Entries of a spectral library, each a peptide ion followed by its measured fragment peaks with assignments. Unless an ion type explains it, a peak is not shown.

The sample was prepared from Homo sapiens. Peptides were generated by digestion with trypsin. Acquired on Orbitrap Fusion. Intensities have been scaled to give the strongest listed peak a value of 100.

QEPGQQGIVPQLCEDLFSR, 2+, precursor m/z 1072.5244
120.081/3.11 immonium F
155.081/3.31 int(PG)
175.119/3.55 y1
186.087/2.99 int(GQ)
226.118/3.18 int(PQ)
230.113/4.91 a2
240.098/7.46 b2-H2O
258.109/4.75 b2
262.151/4.19 y2
283.140/40.26 int(PGQ)
299.171/6.34 int(QGI)
394.172/8.83 b4-H2O
398.239/2.84 int(QGIV)
409.219/4.92 y3
411.198/26.44 int(PGQQ)
412.180/2.90 b4
468.220/11.58 int(PGQQG)
522.230/3.27 b5-H2O
522.303/20.40 y4
523.215/3.20 b5-NH3
540.240/3.34 b5
581.304/19.13 int(PGQQGI)
637.329/5.44 y5
651.272/4.87 b6-NH3
708.295/10.31 b7-NH3
869.381/7.13 y7
919.462/3.95 b9-H2O
943.977/6.49 y17++
944.476/12.49 y17++ M+1
982.467/5.23 y8
1063.524/6.73 precursor-H2O++
1064.019/17.76 precursor-NH3++
1190.558/3.37 y10-NH3
1207.576/100.00 y10
1306.645/24.44 y11
1476.753/10.82 y13
1477.751/13.71 y13 M+1
1604.812/3.72 y14
Probability: 99%

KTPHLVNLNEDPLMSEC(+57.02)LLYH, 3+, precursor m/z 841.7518
156.077/100.00 y1
183.149/62.70 int(PL-CO)
200.139/10.58 int(NL-CO)
211.144/46.92 int(PL)
228.134/16.19 int(NL)
230.150/18.29 b2
235.119/49.90 int(PH)
244.092/14.03 int(NE)
301.128/18.27 y2-H2O
319.140/91.31 y2
326.170/10.38 int(DPL)
327.203/11.08 b3
342.182/10.38 int(PLM)
348.201/22.42 int(PHL)
359.119/20.02 int(NED)
377.113/19.75 int(SEC(+57.02))
387.206/15.12 int(C(+57.02)LL)
395.732/20.45 b7++
432.224/38.50 y3
447.272/19.79 int(PHLV)
452.274/14.06 b8++
464.260/18.04 b4
490.195/22.69 int(SEC(+57.02)L)
509.296/15.23 b9++
545.307/14.45 y4
561.316/11.41 int(PHLVN)
577.345/15.61 b5
622.327/11.09 b11-H2O++
622.821/18.92 b11-NH3++
631.330/37.67 b11++
658.405/11.09 b6-H2O
674.399/10.82 int(PHLVNL)
676.415/24.39 b6
679.858/21.53 b12++
705.338/31.42 y5
718.290/10.68 int(PLMSEC(+57.02))
790.457/20.62 b7
834.383/21.56 y6
903.402/11.61 y7-H2O
903.545/22.33 b8
921.413/78.37 y7
1017.586/14.39 b9
1052.454/61.08 y8
1146.626/14.05 b10
1165.534/16.97 y9
1243.647/12.24 b11-H2O
1244.625/14.43 b11-NH3
1261.652/51.86 b11
Probability: 99%

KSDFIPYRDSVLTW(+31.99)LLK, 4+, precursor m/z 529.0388
120.081/32.96 immonium F
129.102/32.47 y1-H2O
130.086/16.87 y1-NH3
147.113/20.85 y1
260.196/24.45 y2
331.162/13.89 b3
350.135/13.49 int(SDF)
373.282/9.74 y3
415.198/11.84 int(LTW(+31.99)-H2O)
433.207/35.60 int(LTW(+31.99))
460.218/18.18 b4-H2O
478.229/58.50 b4
591.352/15.44 y4
654.834/12.30 b11++
692.398/57.42 y5
713.389/12.88 y11++
718.354/22.51 int(PYRDSV)
752.910/27.59 y12-H2O++
761.916/76.22 y12++
762.417/100.00 y12++ M+1
805.482/26.44 y6
949.514/11.18 y15++
Probability: 90%